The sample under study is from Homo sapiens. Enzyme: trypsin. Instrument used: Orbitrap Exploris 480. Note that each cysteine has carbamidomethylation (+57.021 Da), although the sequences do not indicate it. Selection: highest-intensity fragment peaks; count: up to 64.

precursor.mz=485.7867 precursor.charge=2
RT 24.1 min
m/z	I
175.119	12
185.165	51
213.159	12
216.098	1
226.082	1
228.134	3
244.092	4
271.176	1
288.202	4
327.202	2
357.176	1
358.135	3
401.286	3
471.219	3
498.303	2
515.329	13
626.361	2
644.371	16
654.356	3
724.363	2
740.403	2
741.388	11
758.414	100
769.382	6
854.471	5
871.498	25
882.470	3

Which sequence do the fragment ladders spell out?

The neutral mass is 969.559 Da for the 2+ precursor at m/z 485.7867.

y ions: C-terminus first, starting mass water plus a proton (19.018):
y1 175.119: +156.101 = R
y2 288.202: +113.083 = L/I
y3 401.286: +113.084 = L/I
y4 515.329: +114.043 = N
y5 644.371: +129.042 = E
y6 758.414: +114.043 = N
y7 871.498: +113.084 = L/I
What is left from the last y ion to MH+: 99.07 = V

b-ion ladder, read starting at the N-terminus, from a single proton (1.007):
b2 213.159: +212.152 = a gap that fits L/I + V (order open)
b3 327.202: +114.043 = N

VLNENLLR, calculated mass 969.561 Da, is the peptide that was matched. The masses do not tell L from I, so that choice is not read from the ladders.

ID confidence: 0.99
Fragment ions:
- y1, 175.119
- y2, 288.202
- y3, 401.286
- y4, 515.329
- y5, 644.371
- y6, 758.414
- y7, 871.498
- b2, 213.159
- b3, 327.202
- y2-NH3, 271.176
- y4-NH3, 498.303
- y5-H2O, 626.361
- y6-H2O, 740.403
- y6-NH3, 741.388
- y7-NH3, 854.471
- a2, 185.165
- NE-CO internal, 216.098
- NE-H2O internal, 226.082
- LN internal, 228.134
- NE internal, 244.092
- LNE internal, 357.176
- NEN internal, 358.135
- LNEN internal, 471.219